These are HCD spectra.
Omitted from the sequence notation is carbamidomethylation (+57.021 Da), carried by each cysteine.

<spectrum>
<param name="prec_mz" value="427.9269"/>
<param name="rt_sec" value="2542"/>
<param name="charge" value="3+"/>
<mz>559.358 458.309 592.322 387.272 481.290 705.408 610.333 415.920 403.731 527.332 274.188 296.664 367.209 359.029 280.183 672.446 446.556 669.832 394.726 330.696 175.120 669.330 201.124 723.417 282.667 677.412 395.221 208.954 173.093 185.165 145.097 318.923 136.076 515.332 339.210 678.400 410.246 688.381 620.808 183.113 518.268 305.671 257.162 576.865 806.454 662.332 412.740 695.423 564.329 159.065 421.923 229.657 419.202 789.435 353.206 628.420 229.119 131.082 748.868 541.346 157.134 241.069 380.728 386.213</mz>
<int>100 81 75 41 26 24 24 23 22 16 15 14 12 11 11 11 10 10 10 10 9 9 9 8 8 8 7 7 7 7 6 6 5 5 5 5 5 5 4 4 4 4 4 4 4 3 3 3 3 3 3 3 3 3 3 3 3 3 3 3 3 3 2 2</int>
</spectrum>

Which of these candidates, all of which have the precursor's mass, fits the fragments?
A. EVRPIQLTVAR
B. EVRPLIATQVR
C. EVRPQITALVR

EVRPQITALVR, choice C.

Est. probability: 0.99
Interpreted peaks:
y1 175.120
y2 274.188
y3 387.272
y4 458.309
y4++ 229.657
y5 559.358
y5++ 280.183
y6 672.446
y9++ 527.332
y10++ 576.865
b2 229.119
b5 610.333
b5++ 305.671
b6 723.417
b7++ 412.740
y2-NH3 257.162
y5-H2O 541.346
b3-H2O 367.209
b5-H2O 592.322
b5-H2O++ 296.664
b6-H2O 705.408
b6-H2O++ 353.206
b7-H2O 806.454
b7-H2O++ 403.731
a2 201.124
a6 695.423
p-H2O+++ 421.923
internal TA-CO 145.097
internal TA 173.093
internal VRPQ 481.290